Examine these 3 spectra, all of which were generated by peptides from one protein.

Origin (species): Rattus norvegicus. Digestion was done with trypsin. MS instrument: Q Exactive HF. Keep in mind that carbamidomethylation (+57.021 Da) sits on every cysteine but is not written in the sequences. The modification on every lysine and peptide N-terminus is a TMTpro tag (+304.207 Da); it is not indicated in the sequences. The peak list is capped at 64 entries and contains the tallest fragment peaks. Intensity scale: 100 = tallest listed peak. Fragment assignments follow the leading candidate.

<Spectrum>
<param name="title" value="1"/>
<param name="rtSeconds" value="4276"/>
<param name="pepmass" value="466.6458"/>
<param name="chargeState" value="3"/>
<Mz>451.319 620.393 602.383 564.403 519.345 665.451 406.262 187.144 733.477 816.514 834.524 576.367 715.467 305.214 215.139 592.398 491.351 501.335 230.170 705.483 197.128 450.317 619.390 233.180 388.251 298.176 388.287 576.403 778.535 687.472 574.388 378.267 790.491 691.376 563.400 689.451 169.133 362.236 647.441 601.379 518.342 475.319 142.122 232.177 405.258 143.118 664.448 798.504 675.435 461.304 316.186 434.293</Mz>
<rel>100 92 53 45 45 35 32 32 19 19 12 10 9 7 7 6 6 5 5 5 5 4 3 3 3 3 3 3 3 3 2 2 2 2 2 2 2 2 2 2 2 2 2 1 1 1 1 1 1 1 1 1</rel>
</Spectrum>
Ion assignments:
y1 +K: 451.319
y2 +L: 564.403
y3 +T: 665.451
y4 +I: 778.535
b1 +T: 406.262
b2 +I: 519.345
b3 +T: 620.393
b4 +I: 733.477
b5 +T: 834.524
y1-NH3: 434.293
y3-H2O: 647.441
b2-H2O: 501.335
b3-H2O: 602.383
b4-H2O: 715.467
b5-H2O: 816.514
a1: 378.267
a2: 491.351
a3: 592.398
a4: 705.483
internal IT-CO: 187.144
internal IT-H2O: 197.128
internal IT: 215.139
internal TIT-H2O: 298.176
internal TIT: 316.186
intact tag: 305.214
Candidates:
- TITITLK [very strong, 99%]

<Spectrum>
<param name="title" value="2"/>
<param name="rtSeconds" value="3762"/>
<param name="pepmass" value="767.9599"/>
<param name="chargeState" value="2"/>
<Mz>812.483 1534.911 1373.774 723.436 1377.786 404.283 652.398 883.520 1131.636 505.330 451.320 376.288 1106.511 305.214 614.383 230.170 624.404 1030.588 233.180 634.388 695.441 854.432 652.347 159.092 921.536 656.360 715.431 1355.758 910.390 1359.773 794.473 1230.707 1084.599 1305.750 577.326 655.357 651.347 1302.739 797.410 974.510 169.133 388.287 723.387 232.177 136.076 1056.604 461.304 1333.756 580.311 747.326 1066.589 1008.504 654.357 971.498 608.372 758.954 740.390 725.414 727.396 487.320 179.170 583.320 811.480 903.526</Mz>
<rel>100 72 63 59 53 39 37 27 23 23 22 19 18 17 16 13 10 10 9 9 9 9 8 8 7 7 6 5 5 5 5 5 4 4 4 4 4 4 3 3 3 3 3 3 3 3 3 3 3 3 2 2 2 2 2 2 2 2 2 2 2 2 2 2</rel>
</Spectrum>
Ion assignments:
y1 +K: 451.320
y2 +Y: 614.383
y3 +T: 715.431
y4 +P: 812.483
y5 +A: 883.520
y6 +F: 1030.588
y7 +T: 1131.636
b1 +V: 404.283
b2 +T: 505.330
b3 +F: 652.398
b4 +A: 723.436
b6 +PT: 921.536
b7 +Y: 1084.599
y4-H2O: 794.473
b2-H2O: 487.320
b3-H2O: 634.388
b6-H2O: 903.526
b7-H2O: 1066.589
a1: 376.288
a3: 624.404
a4: 695.441
a7: 1056.604
precursor-H2O++: 758.954
precursor: 1534.911
immonium Y: 136.076
intact tag: 305.214
Candidates:
- VTFAPTYK [very strong, 99%]

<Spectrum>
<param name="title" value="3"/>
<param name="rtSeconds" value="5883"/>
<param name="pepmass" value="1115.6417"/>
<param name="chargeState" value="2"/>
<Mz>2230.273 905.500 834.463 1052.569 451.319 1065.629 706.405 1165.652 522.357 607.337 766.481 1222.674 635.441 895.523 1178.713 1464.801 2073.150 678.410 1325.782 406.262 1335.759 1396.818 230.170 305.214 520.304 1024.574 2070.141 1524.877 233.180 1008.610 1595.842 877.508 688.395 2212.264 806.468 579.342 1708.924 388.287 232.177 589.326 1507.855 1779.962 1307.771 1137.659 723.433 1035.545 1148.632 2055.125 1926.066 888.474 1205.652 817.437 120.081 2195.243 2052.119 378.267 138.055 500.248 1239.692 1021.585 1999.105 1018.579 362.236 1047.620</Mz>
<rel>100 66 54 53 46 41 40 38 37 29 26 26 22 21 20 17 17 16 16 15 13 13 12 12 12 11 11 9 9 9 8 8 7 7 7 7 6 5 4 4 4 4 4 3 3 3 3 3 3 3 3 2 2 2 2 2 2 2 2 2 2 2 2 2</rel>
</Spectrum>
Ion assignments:
y1 +K: 451.319
y2 +A: 522.357
y3 +L: 635.441
y4 +M: 766.481
y5 +E: 895.523
y6 +L: 1008.610
y7 +G: 1065.629
y8 +L: 1178.713
y9 +F: 1325.782
y10 +A: 1396.818
y11 +Q: 1524.877
b1 +T: 406.262
b2 +N: 520.304
b3 +S: 607.337
b4 +V: 706.405
b5 +Q: 834.463
b6 +A: 905.500
b7 +F: 1052.569
b8 +L: 1165.652
b9 +G: 1222.674
b10 +L: 1335.759
b11 +E: 1464.801
b12 +M: 1595.842
b13 +L: 1708.924
b14 +A: 1779.962
y5-H2O: 877.508
y7-H2O: 1047.620
y9-H2O: 1307.771
y11-NH3: 1507.855
b3-H2O: 589.326
b4-H2O: 688.395
b5-NH3: 817.437
b6-NH3: 888.474
b7-NH3: 1035.545
b8-NH3: 1148.632
b9-NH3: 1205.652
a1: 378.267
a3: 579.342
a4: 678.410
a5: 806.468
a7: 1024.574
a8: 1137.659
precursor: 2230.273
immonium F: 120.081
intact tag: 305.214
Candidates:
- TNSVQAFLGLEMLAK [very strong, 99%]

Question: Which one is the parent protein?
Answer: Synaptojanin-1 (Synj1, Q62910).